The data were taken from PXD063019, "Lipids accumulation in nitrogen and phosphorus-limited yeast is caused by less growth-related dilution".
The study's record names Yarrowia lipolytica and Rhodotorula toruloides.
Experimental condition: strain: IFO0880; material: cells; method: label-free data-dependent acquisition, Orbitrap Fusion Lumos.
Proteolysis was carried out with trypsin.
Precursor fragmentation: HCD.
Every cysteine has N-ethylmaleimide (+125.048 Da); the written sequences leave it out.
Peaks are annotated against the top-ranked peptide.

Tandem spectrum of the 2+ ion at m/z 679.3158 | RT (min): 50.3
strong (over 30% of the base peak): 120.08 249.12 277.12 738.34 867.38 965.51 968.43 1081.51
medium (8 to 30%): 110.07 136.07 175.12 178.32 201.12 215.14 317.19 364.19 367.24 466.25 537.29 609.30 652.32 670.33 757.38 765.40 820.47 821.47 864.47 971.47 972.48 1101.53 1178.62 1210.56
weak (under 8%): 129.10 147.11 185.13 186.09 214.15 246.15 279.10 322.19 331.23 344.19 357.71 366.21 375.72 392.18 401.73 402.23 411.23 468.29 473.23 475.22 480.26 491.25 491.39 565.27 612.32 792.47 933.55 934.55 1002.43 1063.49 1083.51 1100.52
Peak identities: 175.12 = y1, 246.15 = y2, 317.19 = y3, 480.26 = y4, 609.30 = y5, 738.34 = y6, 867.38 = y7, 968.43 = y8, 1081.51 = y9, 1210.56 = y10, 277.12 = b2, 491.25 = b4, 1063.49 = y9-H2O, 473.23 = b4-H2O, 249.12 = a2, 215.14 = int(LT), 120.08 = imm. F, 136.07 = imm. Y
Leading candidate: FELTEEEYAAR (99%)
Modified residues: none; Theoretical neutral mass: 1356.6198 Da; Error: -2.0 ppm; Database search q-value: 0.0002; Precursor neutral mass: 1356.617 Da; Order taken from the database: none